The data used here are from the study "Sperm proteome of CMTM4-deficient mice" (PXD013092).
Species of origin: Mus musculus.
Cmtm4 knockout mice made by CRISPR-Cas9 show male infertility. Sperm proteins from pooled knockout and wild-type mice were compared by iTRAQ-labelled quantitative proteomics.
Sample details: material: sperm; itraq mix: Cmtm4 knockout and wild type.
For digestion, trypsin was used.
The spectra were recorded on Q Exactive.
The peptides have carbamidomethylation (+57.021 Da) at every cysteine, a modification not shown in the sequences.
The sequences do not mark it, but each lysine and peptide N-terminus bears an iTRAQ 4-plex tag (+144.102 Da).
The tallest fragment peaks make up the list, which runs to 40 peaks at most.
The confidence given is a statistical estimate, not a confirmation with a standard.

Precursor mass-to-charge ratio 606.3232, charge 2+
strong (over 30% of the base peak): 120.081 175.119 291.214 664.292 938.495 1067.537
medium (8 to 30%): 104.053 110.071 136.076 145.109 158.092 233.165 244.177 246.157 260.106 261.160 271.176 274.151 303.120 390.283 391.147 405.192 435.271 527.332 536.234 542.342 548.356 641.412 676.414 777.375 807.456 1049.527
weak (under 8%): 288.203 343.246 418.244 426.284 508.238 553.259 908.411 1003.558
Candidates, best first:
1. EMMQLFIR, near certain
Elemental formula: C51[13C]3H90N13[15N]O13S2
Calculated monoisotopic mass: 1210.6324 Da
Intensity explained: 63%
Bonds covered: 7 of 7
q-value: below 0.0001
Protein: Cotranscriptional regulator ARB2A (Arb2a, Q3TNH5)
Species: Mus musculus
Observed mass: 1210.632 Da
Peaks accounted for: 104.05: imm M, 120.08: imm F, 145.11: cleaved tag, 158.09: y1-NH3, 175.12: y1, 233.17: int LF-CO, 246.16: a1, 260.11: int MQ, 261.16: int LF, 271.18: y2-NH3, 274.15: b1, 288.20: y2, 391.15: int MMQ, 405.19: b2, 418.24: y3-NH3, 435.27: y3, 508.24: a3, 536.23: b3, 548.36: y4, 664.29: b4, 676.41: y5, 777.38: b5, 807.46: y6, 938.50: y7